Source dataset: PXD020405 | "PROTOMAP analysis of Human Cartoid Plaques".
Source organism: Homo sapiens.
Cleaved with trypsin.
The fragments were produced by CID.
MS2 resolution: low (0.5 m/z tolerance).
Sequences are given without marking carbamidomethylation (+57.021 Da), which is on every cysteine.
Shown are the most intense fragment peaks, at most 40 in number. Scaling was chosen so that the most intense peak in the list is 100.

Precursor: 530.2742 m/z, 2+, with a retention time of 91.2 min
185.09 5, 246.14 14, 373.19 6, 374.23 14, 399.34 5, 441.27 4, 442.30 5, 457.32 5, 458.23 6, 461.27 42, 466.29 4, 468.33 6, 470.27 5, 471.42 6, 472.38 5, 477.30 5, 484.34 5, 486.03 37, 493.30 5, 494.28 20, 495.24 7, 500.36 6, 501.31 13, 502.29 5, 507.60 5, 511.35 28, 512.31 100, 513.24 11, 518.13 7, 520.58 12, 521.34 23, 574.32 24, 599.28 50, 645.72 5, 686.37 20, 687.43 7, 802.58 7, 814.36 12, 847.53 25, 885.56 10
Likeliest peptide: (+27.99)-SAADLISQAR
Estimated probability: 85%
Modifications: formylation on the N-terminus; Elemental formula: C43H74N14O17; Explained intensity: 40%; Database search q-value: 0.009; Neutral mass: 1058.534 Da; Stretches of unproven order: S1-A3
Annotated peaks: y2 (246.14), b4 (373.19), y3 (374.23), a5 (458.23), y4 (461.27), b5-H2O (468.33), precursor-H2O++ (521.34), y5 (574.32), b6 (599.28), b7 (686.37), y7 (802.58), b8 (814.36), b9 (885.56)